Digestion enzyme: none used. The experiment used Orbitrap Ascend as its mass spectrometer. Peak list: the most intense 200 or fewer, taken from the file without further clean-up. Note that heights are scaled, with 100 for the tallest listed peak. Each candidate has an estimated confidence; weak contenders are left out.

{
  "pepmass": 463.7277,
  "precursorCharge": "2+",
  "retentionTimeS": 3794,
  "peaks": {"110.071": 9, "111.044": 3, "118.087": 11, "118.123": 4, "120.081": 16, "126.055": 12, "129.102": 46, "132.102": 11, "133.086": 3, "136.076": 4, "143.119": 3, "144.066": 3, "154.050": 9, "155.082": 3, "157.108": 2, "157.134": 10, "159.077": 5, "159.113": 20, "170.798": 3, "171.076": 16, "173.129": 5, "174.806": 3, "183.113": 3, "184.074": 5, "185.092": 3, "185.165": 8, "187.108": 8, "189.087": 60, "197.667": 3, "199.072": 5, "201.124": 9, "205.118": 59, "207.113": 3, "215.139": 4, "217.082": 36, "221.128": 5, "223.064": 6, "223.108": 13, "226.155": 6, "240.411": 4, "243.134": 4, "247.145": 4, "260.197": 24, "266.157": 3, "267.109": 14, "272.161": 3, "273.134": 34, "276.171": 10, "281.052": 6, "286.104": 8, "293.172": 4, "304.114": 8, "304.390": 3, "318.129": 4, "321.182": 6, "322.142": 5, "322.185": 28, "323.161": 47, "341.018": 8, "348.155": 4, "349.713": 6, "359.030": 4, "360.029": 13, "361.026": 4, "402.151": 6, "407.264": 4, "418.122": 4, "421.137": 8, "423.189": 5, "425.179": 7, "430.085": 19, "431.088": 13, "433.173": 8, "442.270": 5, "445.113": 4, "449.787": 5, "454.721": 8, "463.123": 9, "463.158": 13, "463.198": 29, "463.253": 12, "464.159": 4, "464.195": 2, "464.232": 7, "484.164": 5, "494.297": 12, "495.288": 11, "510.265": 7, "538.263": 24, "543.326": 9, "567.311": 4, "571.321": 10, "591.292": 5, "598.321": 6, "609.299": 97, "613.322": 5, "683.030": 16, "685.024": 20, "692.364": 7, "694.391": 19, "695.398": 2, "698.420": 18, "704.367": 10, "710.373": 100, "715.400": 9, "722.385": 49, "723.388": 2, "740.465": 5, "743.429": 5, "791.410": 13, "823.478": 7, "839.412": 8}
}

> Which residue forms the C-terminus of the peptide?
Leucine or isoleucine, written L/I.

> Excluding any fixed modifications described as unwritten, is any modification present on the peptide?
No, none.

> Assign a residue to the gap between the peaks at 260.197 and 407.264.
With a residue mass of 147.068, phenylalanine (F) matches the gap of 147.067.

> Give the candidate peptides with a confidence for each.
SETDSFKL (confidence 0.99)

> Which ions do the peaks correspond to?
120.081 is Imm-F; 132.102 is y1; 189.087 is a2; 199.072 is b2-H2O; 217.082 is b2; 260.197 is y2; 286.104 is internal TDS-H2O; 304.114 is internal TDS; 318.129 is b3; 407.264 is y3; 454.721 is precursor-H2O++; 494.297 is y4; 692.364 is y6-H2O; 710.373 is y6; 839.412 is y7

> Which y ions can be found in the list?
y1, y2, y3, y4, y6 and y7.

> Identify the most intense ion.
Assignment for m/z 710.373: y6, i.e. the last 6 residues (TDSFKL), charge 1+.

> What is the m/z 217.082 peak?
At m/z 217.082: b2, corresponding to the first 2 residues (SE), charge 1+.

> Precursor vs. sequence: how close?
From the calculated m/z, 463.7269, an error of +1.7 ppm follows.